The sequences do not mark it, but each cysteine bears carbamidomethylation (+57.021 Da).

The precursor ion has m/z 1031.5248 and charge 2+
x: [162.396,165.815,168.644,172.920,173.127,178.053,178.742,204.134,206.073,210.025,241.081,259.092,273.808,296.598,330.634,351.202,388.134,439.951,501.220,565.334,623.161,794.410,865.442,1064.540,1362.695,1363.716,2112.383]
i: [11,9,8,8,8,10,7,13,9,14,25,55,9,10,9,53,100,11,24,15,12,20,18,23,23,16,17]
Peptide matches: {"(ac)-SEEIAKAQVAQAGGDTIFGK": "very high"}
Modified residues: acetylation on the N-terminus
Elemental formula: C89H144N24O32
Calculated monoisotopic mass: 2061.0378 Da
Matched intensity: 69%
Cleavages seen: 10 of 19
Protein: Histidine triad nucleotide-binding protein 1 (HINT1, B5XBP3)
Protein's organism: Salmo salar
Ions assigned: {"y2+": 204.134, "b2-H2O+": 241.081, "b2+": 259.092, "y3+": 351.202, "b3+": 388.134, "b4+": 501.220, "y5+": 565.334, "y8+": 794.410, "y9+": 865.442, "y11+": 1064.540, "y14+": 1362.695}

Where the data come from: In terms of species, the sample is from Salmo salar. Recorded for this sample: material: skin mucus; time: 7 weeks of feeding. The digest was prepared with trypsin. Instrument = Q Exactive; fragmentation = HCD.